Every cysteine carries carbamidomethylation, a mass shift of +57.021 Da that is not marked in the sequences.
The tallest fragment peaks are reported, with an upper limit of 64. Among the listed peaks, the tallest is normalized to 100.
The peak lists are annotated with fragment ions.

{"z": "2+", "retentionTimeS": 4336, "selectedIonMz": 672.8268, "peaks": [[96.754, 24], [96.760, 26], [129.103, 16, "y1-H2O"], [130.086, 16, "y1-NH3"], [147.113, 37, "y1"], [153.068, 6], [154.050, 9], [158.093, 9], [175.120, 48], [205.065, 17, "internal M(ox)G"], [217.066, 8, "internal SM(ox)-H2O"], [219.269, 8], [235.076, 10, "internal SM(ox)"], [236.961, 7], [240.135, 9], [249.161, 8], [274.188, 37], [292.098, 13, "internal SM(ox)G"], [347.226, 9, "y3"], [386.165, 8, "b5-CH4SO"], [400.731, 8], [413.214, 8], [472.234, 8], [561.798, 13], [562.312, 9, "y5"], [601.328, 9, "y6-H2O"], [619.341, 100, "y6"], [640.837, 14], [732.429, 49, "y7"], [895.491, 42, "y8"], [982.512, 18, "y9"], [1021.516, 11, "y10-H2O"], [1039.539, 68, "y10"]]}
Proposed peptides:
1. ASM(ox)GSYIGSQTVK (confidence 99%)
Modified residues: oxidation on M3
Calculated mass: 1343.6391 Da
Mass error: -0.1 ppm
Explained intensity: 65%
Backbone bonds with an ion: 8 of 12
Residues the ladder does not order: A1-M3, S9-Q10, T11-V12

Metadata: Origin (species): Trichoplax sp. H2. Recorded for this sample: material: whole animals. Digestion: trypsin. The spectra come from Q Exactive, and fragmentation was by HCD.